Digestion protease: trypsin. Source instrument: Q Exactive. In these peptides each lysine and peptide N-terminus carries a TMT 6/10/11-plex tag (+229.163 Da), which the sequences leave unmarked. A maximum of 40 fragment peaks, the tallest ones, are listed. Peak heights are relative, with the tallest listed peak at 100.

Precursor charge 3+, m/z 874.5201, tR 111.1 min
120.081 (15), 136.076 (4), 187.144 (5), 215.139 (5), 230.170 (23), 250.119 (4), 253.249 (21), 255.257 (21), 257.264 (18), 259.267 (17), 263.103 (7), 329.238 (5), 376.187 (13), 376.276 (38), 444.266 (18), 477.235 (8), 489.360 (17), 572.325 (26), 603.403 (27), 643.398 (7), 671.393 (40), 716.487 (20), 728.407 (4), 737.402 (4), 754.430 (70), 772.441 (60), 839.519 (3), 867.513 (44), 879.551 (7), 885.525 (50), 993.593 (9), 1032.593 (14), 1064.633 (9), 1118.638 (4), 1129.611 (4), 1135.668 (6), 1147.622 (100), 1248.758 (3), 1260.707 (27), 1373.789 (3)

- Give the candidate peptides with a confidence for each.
  VDQVTLFDLILAANYLNIK
Confidence: very high, 99%
Other possibilities: none found

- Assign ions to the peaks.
  120.08	immonium F
136.08	immonium Y
187.14	internal TL-28
215.14	internal TL
230.17	cleaved tag
263.10	internal FD
329.24	b(1)
376.19	internal LFD
376.28	y(1)
444.27	b(2)
477.24	internal TLFD
489.36	y(2)
572.33	b(3)
603.40	y(3)
643.40	a(4)
671.39	b(4)
716.49	y(4)
754.43	b(5)-18
772.44	b(5)
867.51	b(6)-18
879.55	y(5)
885.53	b(6)
993.59	y(6)
1032.59	b(7)
1064.63	y(7)
1118.64	y(8)-17
1129.61	b(8)-18
1135.67	y(8)
1147.62	b(8)
1248.76	y(9)
1260.71	b(9)
1373.79	b(10)

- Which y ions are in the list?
  y1, y2, y3, y4, y5, y6, y7, y8 and y9.

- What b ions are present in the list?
  b1, b2, b3, b4, b5, b6, b7, b8, b9 and b10.

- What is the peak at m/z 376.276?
  The signal at m/z 376.276 is annotated y(1): the last residue (K), charge 1+.

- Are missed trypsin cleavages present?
  No missed cleavages.